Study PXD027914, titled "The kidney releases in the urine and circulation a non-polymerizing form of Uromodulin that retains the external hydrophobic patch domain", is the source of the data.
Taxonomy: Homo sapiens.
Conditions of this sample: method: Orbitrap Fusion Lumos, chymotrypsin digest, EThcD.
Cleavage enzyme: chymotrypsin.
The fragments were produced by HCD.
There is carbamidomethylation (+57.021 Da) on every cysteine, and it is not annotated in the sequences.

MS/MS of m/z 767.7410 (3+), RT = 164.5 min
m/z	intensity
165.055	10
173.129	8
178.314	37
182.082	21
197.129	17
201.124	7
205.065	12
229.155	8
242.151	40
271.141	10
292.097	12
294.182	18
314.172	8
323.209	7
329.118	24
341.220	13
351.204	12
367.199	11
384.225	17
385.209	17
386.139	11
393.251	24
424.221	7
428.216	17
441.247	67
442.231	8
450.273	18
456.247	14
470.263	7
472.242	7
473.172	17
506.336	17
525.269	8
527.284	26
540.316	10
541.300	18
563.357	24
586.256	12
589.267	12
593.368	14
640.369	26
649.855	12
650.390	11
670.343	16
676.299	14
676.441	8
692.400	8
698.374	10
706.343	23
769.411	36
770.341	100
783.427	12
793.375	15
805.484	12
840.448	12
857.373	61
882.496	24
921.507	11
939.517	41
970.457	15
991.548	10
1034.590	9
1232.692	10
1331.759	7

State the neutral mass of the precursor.
2300.201 Da. Working: subtract the proton mass 1.00728 from the m/z, then multiply by 3.

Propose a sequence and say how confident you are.
AAVVDALELGPPVVISPSLSGM[Oxidation]Y
Probability correct: 99%
Not ruled out: none

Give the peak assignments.
- 173.129: internal-IS-CO
- 182.082: y1
- 197.129: internal-PV
- 201.124: internal-IS
- 205.065: internal-GM[Oxidation]
- 242.151: b3
- 292.097: internal-SGM[Oxidation]
- 294.182: internal-PPV
- 314.172: internal-VVD
- 323.209: b4-H2O
- 329.118: y2
- 341.220: b4
- 351.204: internal-GPPV
- 385.209: internal-AVVD
- 386.139: y3
- 393.251: internal-PPVV
- 442.231: internal-PSLSG
- 456.247: b5
- 473.172: y4
- 506.336: internal-PPVVI
- 527.284: b6
- 586.256: y5
- 589.267: internal-PSLSGM[Oxidation]
- 593.368: internal-PPVVIS
- 640.369: b7
- 706.343: y7-CH4SO
- 769.411: b8
- 770.341: y7
- 793.375: y8-CH4SO
- 857.373: y8
- 882.496: b9
- 921.507: b10-H2O
- 939.517: b10
- 970.457: y9
- 1232.692: b13
- 1331.759: b14

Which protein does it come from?
Putative protein-lysine deacylase ABHD14B (ABHD14B, Q96IU4), residues 94 to 116.

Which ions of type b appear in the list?
b3, b4, b5, b6, b7, b8, b9, b10, b13 and b14.